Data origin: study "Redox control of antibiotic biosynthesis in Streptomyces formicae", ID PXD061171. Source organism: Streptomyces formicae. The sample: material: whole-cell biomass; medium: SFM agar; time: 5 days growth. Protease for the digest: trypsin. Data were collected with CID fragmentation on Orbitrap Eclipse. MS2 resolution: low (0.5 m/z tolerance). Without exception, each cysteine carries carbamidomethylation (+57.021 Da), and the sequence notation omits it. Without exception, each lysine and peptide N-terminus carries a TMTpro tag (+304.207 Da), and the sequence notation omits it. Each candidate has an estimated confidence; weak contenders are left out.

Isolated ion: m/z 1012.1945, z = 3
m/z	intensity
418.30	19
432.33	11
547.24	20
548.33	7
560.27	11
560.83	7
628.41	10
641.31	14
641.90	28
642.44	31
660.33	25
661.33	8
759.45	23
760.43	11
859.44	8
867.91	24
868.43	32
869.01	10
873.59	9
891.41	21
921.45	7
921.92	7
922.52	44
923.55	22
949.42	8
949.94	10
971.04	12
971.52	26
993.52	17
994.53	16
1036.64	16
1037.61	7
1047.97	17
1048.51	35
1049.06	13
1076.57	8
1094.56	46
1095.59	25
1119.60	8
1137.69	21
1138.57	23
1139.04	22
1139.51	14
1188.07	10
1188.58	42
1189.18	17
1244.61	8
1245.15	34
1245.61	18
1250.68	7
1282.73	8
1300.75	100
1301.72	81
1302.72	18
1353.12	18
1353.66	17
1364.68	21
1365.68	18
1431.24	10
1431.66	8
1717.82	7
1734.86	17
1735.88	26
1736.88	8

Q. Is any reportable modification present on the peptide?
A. The answer is no.

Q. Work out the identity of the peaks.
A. 432.33 = y4, 547.24 = y5, 660.33 = y6, 759.45 = y7, 922.52 = y8, 993.52 = y9, 1094.56 = y10, 1250.68 = y12, 1364.68 = y14, 1734.86 = y18, 868.43 = y18++, 949.94 = y19++, 418.30 = b1, 628.41 = b3, 873.59 = b6, 1036.64 = b7, 1137.69 = b8, 1300.75 = b9, 921.45 = b16++, 971.04 = b17++, 1138.57 = b20++, 1188.58 = b21++, 1245.15 = b22++, 1353.12 = b24++, 1076.57 = y10-H2O, 1717.82 = y18-NH3, 1119.60 = b8-H2O, 1282.73 = b9-H2O, 1048.51 = b19-H2O++, 548.33 = y5 iso1, 661.33 = y6 iso1, 760.43 = y7 iso1, 923.55 = y8 iso1, 1037.61 = b7 iso1, 1095.59 = y10 iso1, 1301.72 = b9 iso1, 1365.68 = y14 iso1

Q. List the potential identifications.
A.
* LPLSGTYTYPDSAGGGVTAYVIDTGVR, 0.99

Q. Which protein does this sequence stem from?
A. Alkaline serine exoprotease A (KY5_1576, A0A291Q560), residues 142 to 168.

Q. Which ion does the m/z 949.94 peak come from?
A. At m/z 949.94: y19++, corresponding to the last 19 residues (YPDSAGGGVTAYVIDTGVR), charge 2+.